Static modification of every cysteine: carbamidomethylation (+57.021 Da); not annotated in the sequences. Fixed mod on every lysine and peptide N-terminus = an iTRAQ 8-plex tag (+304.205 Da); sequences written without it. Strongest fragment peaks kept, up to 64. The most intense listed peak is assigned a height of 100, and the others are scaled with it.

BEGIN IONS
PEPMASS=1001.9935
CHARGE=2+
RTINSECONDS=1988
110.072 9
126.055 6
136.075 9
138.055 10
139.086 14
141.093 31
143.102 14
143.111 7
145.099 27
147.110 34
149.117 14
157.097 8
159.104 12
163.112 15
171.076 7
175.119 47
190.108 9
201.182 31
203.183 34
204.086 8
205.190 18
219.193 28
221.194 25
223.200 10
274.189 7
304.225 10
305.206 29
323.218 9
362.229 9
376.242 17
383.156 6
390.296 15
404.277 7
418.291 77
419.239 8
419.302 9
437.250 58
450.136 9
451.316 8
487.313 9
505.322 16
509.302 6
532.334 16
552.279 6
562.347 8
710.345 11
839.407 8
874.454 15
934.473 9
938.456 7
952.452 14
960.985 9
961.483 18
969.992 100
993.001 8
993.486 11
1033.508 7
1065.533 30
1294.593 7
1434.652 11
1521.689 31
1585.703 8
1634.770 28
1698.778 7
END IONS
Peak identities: 175.119 = y1; 274.189 = y2; 437.250 = y3; 552.279 = y4; 710.345 = y6; 952.452 = y8; 1065.533 = y9; 1294.593 = y11; 1585.703 = y14; 418.291 = b1; 505.322 = b2; 562.347 = b3; 938.456 = b6; 419.239 = y3-H2O; 1434.652 = y13-CH4SO; 1521.689 = y14-CH4SO; 487.313 = b2-H2O; 874.454 = b6-CH4SO; 1033.508 = b7-H2O; 390.296 = a1; 969.992 = precursor-CH4SO++; 993.001 = precursor-H2O++; 993.486 = precursor-NH3++; 136.075 = immonium Y
Possible identities:
  LSGM[Oxidation]NDLNQGTDYVR (confident, 99%)
Calculated mass: 2001.9733 Da
Explained intensity: 47%
Backbone bonds with an ion: 11 of 14
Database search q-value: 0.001
Precursor neutral mass: 2001.972 Da
Order not fixed by the main ion series: N5-D6, N8-Q9, G10-T11

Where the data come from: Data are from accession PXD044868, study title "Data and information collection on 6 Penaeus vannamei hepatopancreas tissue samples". Material from Penaeus vannamei was analysed. Experimental condition: material: hepatopancreas; treatment: white spot syndrome virus infection; time: 12 h post infection. Enzymatic digestion was performed using trypsin. Instrument used: Q Exactive HF.